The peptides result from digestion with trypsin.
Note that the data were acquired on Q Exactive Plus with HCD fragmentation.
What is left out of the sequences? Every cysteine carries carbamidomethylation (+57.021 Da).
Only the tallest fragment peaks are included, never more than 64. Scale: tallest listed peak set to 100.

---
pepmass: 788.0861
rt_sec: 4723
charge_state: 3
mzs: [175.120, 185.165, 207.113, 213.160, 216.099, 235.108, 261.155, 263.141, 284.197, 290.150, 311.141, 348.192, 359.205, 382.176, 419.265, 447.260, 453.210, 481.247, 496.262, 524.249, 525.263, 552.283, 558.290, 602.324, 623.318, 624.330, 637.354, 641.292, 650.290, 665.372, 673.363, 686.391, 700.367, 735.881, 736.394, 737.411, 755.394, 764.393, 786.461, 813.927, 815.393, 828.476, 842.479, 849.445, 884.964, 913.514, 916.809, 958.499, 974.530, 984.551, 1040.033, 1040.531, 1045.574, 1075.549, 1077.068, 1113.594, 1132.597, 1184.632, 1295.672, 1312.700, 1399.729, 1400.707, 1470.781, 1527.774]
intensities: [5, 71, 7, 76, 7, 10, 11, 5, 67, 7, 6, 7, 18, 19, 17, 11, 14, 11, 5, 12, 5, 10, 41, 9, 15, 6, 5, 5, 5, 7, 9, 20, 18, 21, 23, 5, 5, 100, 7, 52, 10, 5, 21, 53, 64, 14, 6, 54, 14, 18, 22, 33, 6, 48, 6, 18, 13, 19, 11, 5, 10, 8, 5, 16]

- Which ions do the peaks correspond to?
  261.155 → y(3)
558.290 → y(6)
686.391 → y(7)
842.479 → y(9)
913.514 → y(10)
984.551 → y(11)
1113.594 → y(12)
1184.632 → y(13)
1312.700 → y(14)
1399.729 → y(15)
700.367 → y(15)(2+)
735.881 → y(16)(2+)
1527.774 → y(17)
764.393 → y(17)(2+)
813.927 → y(18)(2+)
849.445 → y(19)(2+)
884.964 → y(20)(2+)
958.499 → y(21)(2+)
1040.033 → y(22)(2+)
1075.549 → y(23)(2+)
213.160 → b(2)
284.197 → b(3)
447.260 → b(4)
665.372 → b(6)
1295.672 → y(14)-NH3
755.394 → y(17)-H2O(2+)
185.165 → a(2)
419.265 → a(4)
207.113 → AY-CO internal
216.099 → SQ internal
235.108 → AY internal
290.150 → FAA internal
311.141 → YF internal
348.192 → IAY internal
382.176 → AYF internal
1040.531 → y(22)(2+) 13C

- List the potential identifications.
  VIAYFAAVGASQAEAAGVKPAEGGK
Confidence in the match: 99%
Could also be: none found